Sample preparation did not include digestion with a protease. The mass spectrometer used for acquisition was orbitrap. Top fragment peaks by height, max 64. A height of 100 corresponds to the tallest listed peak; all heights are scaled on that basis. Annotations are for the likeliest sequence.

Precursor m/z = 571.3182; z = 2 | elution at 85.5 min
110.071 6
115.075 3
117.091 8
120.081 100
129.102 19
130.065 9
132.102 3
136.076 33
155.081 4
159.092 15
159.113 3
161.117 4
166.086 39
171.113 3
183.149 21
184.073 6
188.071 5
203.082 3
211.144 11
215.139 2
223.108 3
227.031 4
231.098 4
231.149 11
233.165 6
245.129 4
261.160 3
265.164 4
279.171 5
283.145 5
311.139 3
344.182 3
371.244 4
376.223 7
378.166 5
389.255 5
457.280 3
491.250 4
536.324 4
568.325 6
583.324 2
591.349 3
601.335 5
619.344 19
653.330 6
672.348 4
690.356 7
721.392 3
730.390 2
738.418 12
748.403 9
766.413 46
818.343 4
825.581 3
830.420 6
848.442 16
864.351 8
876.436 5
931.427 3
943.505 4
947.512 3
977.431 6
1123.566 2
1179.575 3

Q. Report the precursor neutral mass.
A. Computed: 1140.622 Da. Method: (m/z − 1.00728) × 2.

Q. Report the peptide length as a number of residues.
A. The peptide is 9 residues long.

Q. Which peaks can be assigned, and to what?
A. y1 at 166.086; y2 at 279.171; y3 at 376.223; b3 at 389.255; b5 at 619.344; b6 at 766.413; y2-H2O at 261.160; b3-H2O at 371.244; b5-H2O at 601.335; b6-H2O at 748.403; a5 at 591.349; a6 at 738.418; int PL-CO at 183.149; int PL at 211.144; int IT at 215.139; int TE at 231.098; int FP at 245.129; int ITE at 344.182; int TEF at 378.166; int FITE at 491.250; imm F at 120.081

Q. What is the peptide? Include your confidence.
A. KFITEFPLF - near certain